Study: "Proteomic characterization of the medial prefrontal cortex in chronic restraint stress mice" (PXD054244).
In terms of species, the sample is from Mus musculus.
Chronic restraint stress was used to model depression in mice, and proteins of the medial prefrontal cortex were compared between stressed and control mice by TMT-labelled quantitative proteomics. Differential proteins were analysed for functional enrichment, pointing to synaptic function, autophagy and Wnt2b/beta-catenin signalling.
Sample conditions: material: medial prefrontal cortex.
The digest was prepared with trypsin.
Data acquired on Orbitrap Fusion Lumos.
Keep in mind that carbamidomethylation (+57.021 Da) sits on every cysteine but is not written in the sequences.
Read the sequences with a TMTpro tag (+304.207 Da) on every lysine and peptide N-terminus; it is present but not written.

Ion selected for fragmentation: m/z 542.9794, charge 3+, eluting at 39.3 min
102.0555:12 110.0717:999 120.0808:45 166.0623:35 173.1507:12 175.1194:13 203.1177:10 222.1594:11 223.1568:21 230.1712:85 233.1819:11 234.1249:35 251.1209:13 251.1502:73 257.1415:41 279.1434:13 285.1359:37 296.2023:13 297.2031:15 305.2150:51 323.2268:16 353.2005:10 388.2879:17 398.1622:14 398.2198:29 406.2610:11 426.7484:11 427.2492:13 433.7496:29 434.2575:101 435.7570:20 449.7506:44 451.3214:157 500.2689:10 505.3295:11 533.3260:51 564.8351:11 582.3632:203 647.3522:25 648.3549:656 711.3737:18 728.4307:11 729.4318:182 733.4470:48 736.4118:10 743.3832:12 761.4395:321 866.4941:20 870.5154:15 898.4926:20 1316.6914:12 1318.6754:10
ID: EVDLHFMK - very high
Modified residues: only the fixed ones; Elemental formula: C62[13C]14H121N13[15N]4O19S; Calculated mass: 1625.9096 Da; Precursor mass error: +4.1 ppm; Matched intensity: 86%; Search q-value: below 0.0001; Protein match: Sodium-driven chloride bicarbonate exchanger (Slc4a10, Q5DTL9); Position in protein: 316-323; Taxon: Mus musculus; Precursor neutral mass: 1625.916 Da; Order not shown by the fragments: none
Matched peaks:
immonium H 110.0717
b3 648.3549
b4 761.4395
y2 582.3632
y3 729.4318
y1 451.3214
b1 434.2575
internal LH 251.1502
cleaved tag 305.2150
b2 533.3260
a4 733.4470
immonium F 120.0808
b5^2 449.7506
internal HF-CO 257.1415
internal HF 285.1359
y4^2 433.7496
internal LHF 398.2198
internal LH-CO 223.1568
y4 866.4941
b5 898.4926
immonium E 102.0555
a2 505.3295
a1 406.2610